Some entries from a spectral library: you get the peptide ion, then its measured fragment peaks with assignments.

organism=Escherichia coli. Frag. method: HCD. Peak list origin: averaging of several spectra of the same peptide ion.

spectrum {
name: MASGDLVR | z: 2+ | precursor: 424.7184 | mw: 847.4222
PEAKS
(86.097 100) "L/I immonium" | (72.081 78) "V immonium" | (104.053 43) "M immonium" |
(175.090 33) "a2" | (130.068 16) | (70.066 13) |
(175.118 11) "y1" | (110.072 11) | (203.085 10) "b2" |
(84.045 10) | (129.102 10) | (301.779 9) |
(387.271 8) "y3" | (187.144 8) | (102.055 7) |
(101.071 7) | (69.071 6) | (394.194 6) |
(646.351 5) "y6" | (124.552 5) | (214.154 4) |
(183.113 4) | (429.714 4) | (74.061 4) |
(61.011 4) | (167.081 4) | (84.081 4) |
(124.532 3) | (60.045 3) "S immonium" | (124.513 3) |
(169.097 3) | (187.107 3) | (201.086 3) |
(147.113 3) | (120.081 3) | (115.087 3) |
(358.676 3) | (294.155 3) | (185.165 3) |
(124.499 3) | (136.076 3) | (143.081 3) |
(494.234 3) | (158.063 2) | (124.496 2) |
(502.299 2) "y4" | (124.505 2) | (130.086 2) |
(717.386 2) "y7" | (257.160 2) "y2-NH3" | (389.213 2) |
(617.277 2) | (215.102 2) | (201.123 2) "DL-CO internal" |
(559.320 2) "y5" | (309.142 2) | (344.679 2) |
(276.144 2) | (226.118 2) | (124.520 2) |
(129.066 2) | (159.076 2) "AS internal" | (300.155 2) |
(290.117 2) "b3" | (272.123 2) | (254.150 1) |
(127.087 1) | (258.144 1) | (124.458 1) |
(171.113 1) | (260.087 1) "SGD internal" | (88.040 1) "D immonium" |
(229.118 1) "DL internal" | (274.187 1) "y2" | (131.081 1) "AS-CO internal"
}
Confidence: near certain, 99%

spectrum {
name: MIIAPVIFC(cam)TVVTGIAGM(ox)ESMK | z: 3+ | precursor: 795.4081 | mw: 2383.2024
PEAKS
(217.137 100) "a2" | (586.294 95) | (245.132 87) "b2" |
(173.129 80) | (939.426 47) "y9" | (358.215 45) "b3" |
(769.317 45) "y7" | (749.359 43) | (698.278 42) "y6" |
(1040.472 39) "y10" | (976.471 34) "y10-CH4SO" | (175.119 32) |
(775.408 30) | (891.470 30) | (197.129 29) |
(875.425 26) "y9-CH4SO" | (1139.545 26) "y11" | (705.322 25) "y7-CH4SO" |
(634.287 22) "y6-CH4SO" | (897.428 22) | (738.451 21) "b7" |
(1075.552 20) "y11-CH4SO" | (978.448 19) | (310.213 19) "PVI internal" |
(896.422 19) | (429.252 19) "b4" | (818.410 17) "y8-CH4SO" |
(171.113 16) | (185.128 15) | (799.413 14) |
(940.417 14) "y9 isotope" | (304.268 14) | (258.145 14) "VTG internal" |
(183.149 13) | (998.480 13) | (199.180 13) |
(169.133 13) | (1078.521 13) | (1076.536 13) |
(700.346 12) | (774.444 12) | (1167.543 12) |
(791.405 12) | (625.373 11) "b6" | (724.370 11) |
(277.118 11) | (284.139 11) | (268.166 11) "APV internal" |
(905.460 11) | (215.138 11) | (228.134 11) |
(924.492 10) | (365.184 10) "y3" | (227.175 10) |
(819.404 10) "y8-CH4SO isotope" | (169.096 9) | (825.426 9) |
(183.113 8) | (316.168 8)
}
Confidence: very likely, 90%
Other possibilities: MIIAPVIFC(cam)TVVTGIAGMESM(ox)K - long shot, 10%